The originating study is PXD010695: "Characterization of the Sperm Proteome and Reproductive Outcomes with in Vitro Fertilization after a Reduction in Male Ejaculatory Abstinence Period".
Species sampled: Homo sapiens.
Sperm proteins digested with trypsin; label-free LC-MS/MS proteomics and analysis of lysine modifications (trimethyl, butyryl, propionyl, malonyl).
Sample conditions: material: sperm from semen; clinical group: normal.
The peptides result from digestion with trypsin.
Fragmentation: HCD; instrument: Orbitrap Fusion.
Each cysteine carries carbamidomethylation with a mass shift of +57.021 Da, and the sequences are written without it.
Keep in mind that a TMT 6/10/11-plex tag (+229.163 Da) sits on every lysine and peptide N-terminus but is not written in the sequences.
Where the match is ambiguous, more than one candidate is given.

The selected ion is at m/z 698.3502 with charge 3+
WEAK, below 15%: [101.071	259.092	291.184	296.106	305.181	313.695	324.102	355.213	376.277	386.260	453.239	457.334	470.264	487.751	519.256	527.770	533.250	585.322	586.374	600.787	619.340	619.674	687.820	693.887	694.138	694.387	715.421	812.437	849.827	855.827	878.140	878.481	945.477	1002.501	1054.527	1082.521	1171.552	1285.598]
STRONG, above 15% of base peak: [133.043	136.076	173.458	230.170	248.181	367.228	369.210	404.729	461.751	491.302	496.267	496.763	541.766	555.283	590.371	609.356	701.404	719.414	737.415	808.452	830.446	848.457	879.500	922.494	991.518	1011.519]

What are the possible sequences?
HELQANCYEEVKD
Certainty: 0.99
Competing matches: none in contention

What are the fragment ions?
101.071 -> imm Q | 133.043 -> imm C(cam) | 136.076 -> imm Y | 230.170 -> whole tag | 259.092 -> EE internal | 296.106 -> CY-CO internal | 305.181 -> b3++ | 324.102 -> CY internal | 367.228 -> b1+ | 369.210 -> b4++ | 404.729 -> b5++ | 453.239 -> b6-NH3++ | 457.334 -> VK internal | 461.751 -> b6++ | 491.302 -> y2+ | 496.267 -> b2+ | 533.250 -> b7-NH3++ | 541.766 -> b7++ | 586.374 -> EVK internal | 590.371 -> y3+ | 609.356 -> b3+ | 687.820 -> b9++ | 701.404 -> y4-H2O+ | 715.421 -> EEVK internal | 719.414 -> y4+ | 737.415 -> b4+ | 808.452 -> b5+ | 830.446 -> y5-H2O+ | 848.457 -> y5+ | 922.494 -> b6+ | 1011.519 -> y6+ | 1054.527 -> a7+ | 1082.521 -> b7+ | 1171.552 -> y7+ | 1285.598 -> y8+

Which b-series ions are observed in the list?
b1, b2, b3, b4, b5, b6, b7 and b9.

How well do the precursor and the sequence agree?
The m/z should be 698.3506 in theory, so the error is -0.6 ppm.